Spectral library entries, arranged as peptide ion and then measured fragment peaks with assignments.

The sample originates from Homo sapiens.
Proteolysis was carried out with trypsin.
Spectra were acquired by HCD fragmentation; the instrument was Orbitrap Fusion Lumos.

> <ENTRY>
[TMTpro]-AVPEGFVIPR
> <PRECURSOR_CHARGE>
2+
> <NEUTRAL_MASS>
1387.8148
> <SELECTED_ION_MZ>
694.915
         m/z     Relative        label
    1233.701          999
    1232.698          850
    1228.683          847
     914.508          735           y8
    1227.684          704
    1231.695          698
     475.319          487           b2
     376.251          390           b1
     688.413          341           y6
    1013.576          233           y9
    1004.571          206           b7
     905.504          199           b6
     255.145          169       y2-NH3
    1117.656          167           b8
    1159.657          163
     272.171          158           y2
     758.436          141           b5
     451.319          116
     701.414          115           b4
     230.170           95
     902.525           88
    1084.613           86
     690.373           84
     538.351           82
    1156.646           75
     305.214           74   intact tag
     447.325           71           a2
    1216.677           69
     803.457           67
    1260.692           64
     643.344           60 internal PEGFVI
     530.260           59 internal PEGFV
     348.256           57           a1
     453.256           56
    1215.675           55
    1259.689           55
     120.081           55   immonium F
    1210.660           49
     379.721           49
     175.119           48           y1
    1214.673           43
    1256.679           43
     385.255           41           y3
    1258.684           39
     402.232           36
    1015.609           36
     233.180           36
     368.229           32       y3-NH3
     734.450           31
     173.726           31
     136.075           30
     880.485           28
     877.506           27           a6
     484.324           27           y4
     765.478           27
     137.077           26
     604.336           26
     451.766           25
     806.457           25
     631.407           25
     685.907           25 precursor-H2O++
     767.400           24
     136.965           24
     403.197           24
$$$$
Certainty: firm

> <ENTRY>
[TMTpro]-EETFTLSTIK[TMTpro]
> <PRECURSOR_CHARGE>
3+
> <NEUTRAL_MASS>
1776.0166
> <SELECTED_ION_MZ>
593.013
         m/z     Relative        label
     451.319          999           y1
     564.403          660           y2
     761.435          559
     656.404          278
     894.451          270       b5-H2O
     912.461          230           b5
     811.414          207           b4
     664.346          189           b3
     794.435          177
     632.393          175
     447.729          165
     543.320          161
     465.279          154
     136.075          152
     752.482          152           y4
     120.081          142   immonium F
     716.461          136
     405.743          133
     479.277          123
     665.450          113           y3
     608.262          112
     226.118          111
     695.367          110
     707.331          108
     456.735          106
     302.149           94
     607.340           88
     340.161           84
     957.497           82
     418.298           80
     517.366           76
     563.299           74           b2
     628.409           70
     791.529           66
     274.154           66
     328.706           65
     646.335           65       b3-H2O
     677.487           64
    1086.504           63
     355.069           63
     450.317           60
     406.204           59
     305.214           59   intact tag
     548.372           54
     284.160           53
     733.440           49
     986.544           48
     530.260           45
     187.144           45
     783.382           45
     820.414           45
    1025.544           44           b6
     373.223           41
     504.272           41
     760.432           41
     323.135           40
     230.170           39
     983.476           39
     614.383           37
     528.811           37
     401.218           37
     231.112           37
     155.081           36
     854.420           35
$$$$
Certainty: firm